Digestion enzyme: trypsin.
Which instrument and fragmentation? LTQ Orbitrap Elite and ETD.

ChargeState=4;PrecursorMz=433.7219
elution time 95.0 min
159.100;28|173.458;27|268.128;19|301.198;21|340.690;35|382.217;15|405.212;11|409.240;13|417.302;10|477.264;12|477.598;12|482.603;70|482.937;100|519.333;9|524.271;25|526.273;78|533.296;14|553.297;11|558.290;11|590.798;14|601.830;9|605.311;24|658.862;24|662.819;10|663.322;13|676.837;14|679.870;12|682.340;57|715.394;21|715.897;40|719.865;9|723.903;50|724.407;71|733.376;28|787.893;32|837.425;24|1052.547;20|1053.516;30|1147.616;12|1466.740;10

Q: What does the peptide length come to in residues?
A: The peptide has 14 residues.

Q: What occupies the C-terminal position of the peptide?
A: It is arginine (R).

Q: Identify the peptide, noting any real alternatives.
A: YSLATEEIERDLHR [almost certain, 99%]

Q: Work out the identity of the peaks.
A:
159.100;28 z(1)|173.458;27 ?|268.128;19 c(2)|301.198;21 ?|340.690;35 z(5)²⁺|382.217;15 ?|405.212;11 z(6)²⁺|409.240;13 z(3)|417.302;10 ?|477.264;12 ?|477.598;12 ?|482.603;70 ?|482.937;100 ?|519.333;9 ?|524.271;25 z(4)|526.273;78 z(8)²⁺|533.296;14 ?|553.297;11 c(5)|558.290;11 ?|590.798;14 z(9)²⁺|601.830;9 ?|605.311;24 c(10)²⁺|658.862;24 ?|662.819;10 c(11)²⁺|663.322;13 c(11)²⁺ 13C|676.837;14 z(11)²⁺|679.870;12 ?|682.340;57 c(6)|715.394;21 ?|715.897;40 ?|719.865;9 ?|723.903;50 ?|724.407;71 ?|733.376;28 z(12)²⁺|787.893;32 c(13)²⁺|837.425;24 ?|1052.547;20 z(8)+H|1053.516;30 c(9)|1147.616;12 ?|1466.740;10 ?

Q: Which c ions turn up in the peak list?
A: c2, c5, c6, c9, c10, c11 and c13.